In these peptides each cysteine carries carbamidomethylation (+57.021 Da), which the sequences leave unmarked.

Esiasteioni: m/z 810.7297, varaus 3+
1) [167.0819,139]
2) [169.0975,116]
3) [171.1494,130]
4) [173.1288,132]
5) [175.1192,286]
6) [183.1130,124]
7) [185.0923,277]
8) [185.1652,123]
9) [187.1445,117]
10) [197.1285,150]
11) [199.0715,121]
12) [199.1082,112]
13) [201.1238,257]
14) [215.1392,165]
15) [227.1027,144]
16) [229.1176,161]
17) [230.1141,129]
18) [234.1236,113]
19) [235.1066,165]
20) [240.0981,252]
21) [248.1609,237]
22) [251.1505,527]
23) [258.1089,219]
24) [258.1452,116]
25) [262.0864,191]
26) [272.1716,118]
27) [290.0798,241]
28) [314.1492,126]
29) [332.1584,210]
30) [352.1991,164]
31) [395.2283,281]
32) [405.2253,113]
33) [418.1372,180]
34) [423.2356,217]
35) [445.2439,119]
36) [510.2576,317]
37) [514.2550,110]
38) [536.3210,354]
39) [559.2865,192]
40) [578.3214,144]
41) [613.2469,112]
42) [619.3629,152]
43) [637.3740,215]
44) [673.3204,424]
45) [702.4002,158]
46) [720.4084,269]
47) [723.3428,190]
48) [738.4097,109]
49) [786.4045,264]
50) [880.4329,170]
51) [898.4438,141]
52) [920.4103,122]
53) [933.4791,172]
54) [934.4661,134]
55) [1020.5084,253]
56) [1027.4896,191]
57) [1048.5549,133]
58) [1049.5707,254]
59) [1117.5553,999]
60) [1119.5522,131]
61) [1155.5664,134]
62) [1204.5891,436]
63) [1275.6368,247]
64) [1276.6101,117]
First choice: LHTALTTCEQASPSFLYDFTK (very strong, 99%)
Mods: only the fixed ones | Molecular formula: C109H164N26O35S | Precursor error: +4.1 ppm | Matched intensity: 73% | Backbone bonds with an ion: 18 of 20 | Stretches of unproven order: L1-H2, T20-K21
Assignments: 167.0819 (SP-H2O internal) | 185.0923 (SP internal) | 187.1445 (LT-CO internal) | 197.1285 (LT-H2O internal) | 215.1392 (LT internal) | 230.1141 (EQ-CO internal) | 235.1066 (SF internal) | 240.0981 (EQ-H2O internal) | 248.1609 (y2) | 251.1505 (b2) | 258.1089 (EQ internal) | 262.0864 (TC internal) | 290.0798 (CE internal) | 314.1492 (PSF-H2O internal) | 332.1584 (PSF internal) | 352.1991 (b3) | 395.2283 (y3) | 405.2253 (b4-H2O) | 418.1372 (CEQ internal) | 423.2356 (b4) | 445.2439 (PSFL internal) | 510.2576 (y4) | 514.2550 (b9^2) | 536.3210 (b5) | 559.2865 (y9^2) | 619.3629 (b6-H2O) | 637.3740 (b6) | 673.3204 (y5) | 720.4084 (b7-H2O) | 738.4097 (b7) | 786.4045 (y6) | 880.4329 (b8-H2O) | 898.4438 (b8) | 933.4791 (y7) | 1020.5084 (y8) | 1027.4896 (b9) | 1117.5553 (y9) | 1155.5664 (b10) | 1204.5891 (y10) | 1275.6368 (y11)

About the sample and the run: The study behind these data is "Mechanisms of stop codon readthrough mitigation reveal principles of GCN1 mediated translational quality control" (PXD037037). Species in the dataset: Caenorhabditis elegans and Homo sapiens. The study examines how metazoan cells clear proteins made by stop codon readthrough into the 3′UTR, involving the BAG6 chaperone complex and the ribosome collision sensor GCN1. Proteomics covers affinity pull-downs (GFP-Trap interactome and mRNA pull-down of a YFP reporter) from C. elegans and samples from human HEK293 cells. Protein digestion was performed with trypsin. Run on Q Exactive HF, fragmented with HCD.